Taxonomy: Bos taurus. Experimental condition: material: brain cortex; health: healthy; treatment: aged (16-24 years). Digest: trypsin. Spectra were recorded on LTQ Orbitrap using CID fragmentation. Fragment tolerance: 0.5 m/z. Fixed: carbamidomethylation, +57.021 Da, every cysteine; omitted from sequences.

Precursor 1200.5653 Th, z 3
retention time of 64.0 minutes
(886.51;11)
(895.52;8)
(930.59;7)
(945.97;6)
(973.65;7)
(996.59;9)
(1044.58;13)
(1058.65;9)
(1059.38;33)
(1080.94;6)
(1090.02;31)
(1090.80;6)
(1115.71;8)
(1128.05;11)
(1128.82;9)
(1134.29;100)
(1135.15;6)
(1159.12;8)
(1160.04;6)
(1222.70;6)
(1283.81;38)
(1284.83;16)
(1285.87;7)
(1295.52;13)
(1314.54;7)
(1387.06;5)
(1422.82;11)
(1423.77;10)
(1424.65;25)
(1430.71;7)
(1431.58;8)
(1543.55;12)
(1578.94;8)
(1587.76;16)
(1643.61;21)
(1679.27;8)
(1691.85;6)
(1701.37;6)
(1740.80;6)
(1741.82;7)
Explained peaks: y10 at 886.51, y11 at 973.65, y12 at 1044.58, y13 at 1115.71, y15 at 1283.81, y23²⁺ at 1090.02, y27²⁺ at 1295.52, y33³⁺ at 1058.65, y35³⁺ at 1134.29, b14 at 1422.82, b22²⁺ at 1159.12, b26²⁺ at 1314.54, b34²⁺ at 1643.61, y15+i at 1284.83
Proposed peptide: AEPEPTEGAEGKPEPPKDAEQEPAAASGPSTGGDAPK, 90%
Mods: none | Chemical formula: C151H235N41O61 | Precursor mass error: +5.4 ppm | Matched intensity: 55% | Backbone bonds with an ion: 10 of 36 | Protein's organism: Bos taurus | Observed mass: 3598.674 Da